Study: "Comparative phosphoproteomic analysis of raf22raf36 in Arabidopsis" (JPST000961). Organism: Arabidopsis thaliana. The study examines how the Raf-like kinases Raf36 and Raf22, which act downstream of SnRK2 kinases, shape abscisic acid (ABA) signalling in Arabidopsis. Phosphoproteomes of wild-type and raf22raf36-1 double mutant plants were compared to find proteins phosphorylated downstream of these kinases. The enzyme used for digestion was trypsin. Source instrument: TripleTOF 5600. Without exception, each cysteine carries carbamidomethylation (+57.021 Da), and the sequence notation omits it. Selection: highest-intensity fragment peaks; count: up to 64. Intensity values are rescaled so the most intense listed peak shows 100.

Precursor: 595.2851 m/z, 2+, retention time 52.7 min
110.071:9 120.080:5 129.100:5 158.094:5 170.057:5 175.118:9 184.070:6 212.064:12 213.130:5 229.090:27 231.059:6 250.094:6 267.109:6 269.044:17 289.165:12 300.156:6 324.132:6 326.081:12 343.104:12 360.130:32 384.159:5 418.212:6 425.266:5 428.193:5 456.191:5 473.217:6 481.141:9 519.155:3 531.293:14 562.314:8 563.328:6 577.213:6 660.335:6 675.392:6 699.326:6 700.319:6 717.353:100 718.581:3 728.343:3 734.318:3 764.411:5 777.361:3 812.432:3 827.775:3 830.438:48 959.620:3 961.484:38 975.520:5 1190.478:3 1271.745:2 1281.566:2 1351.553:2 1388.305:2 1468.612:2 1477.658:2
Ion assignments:
| m/z | ion |
|---|---|
| 717.35 | y6 |
| 830.44 | y7 |
| 961.48 | y8 |
| 360.13 | b3 |
| 229.09 | b2 |
| 531.29 | y4 |
| 343.10 | b3-NH3 |
| 212.06 | b2-NH3 |
| 289.17 | y2 |
| 175.12 | y1 |
| 300.16 | internal IGE |
| 700.32 | y6-NH3 |
| 418.21 | y3 |
| 473.22 | b4 |
| 660.34 | y5 |
| 158.09 | y1-NH3 |
| 456.19 | b4-NH3 |
| 812.43 | y7-H2O |
Peptide: NNMIGEIENR (confidence 0.99)
Modifications: none
Formula: C47H80N16O18S
Calculated mass: 1188.5557 Da
Mass error: -0.1 ppm
Share of listed intensity explained: 65%
Bonds covered: 8 of 9
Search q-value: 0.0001
Neutral mass: 1188.556 Da
Order not fixed by the main ion series: none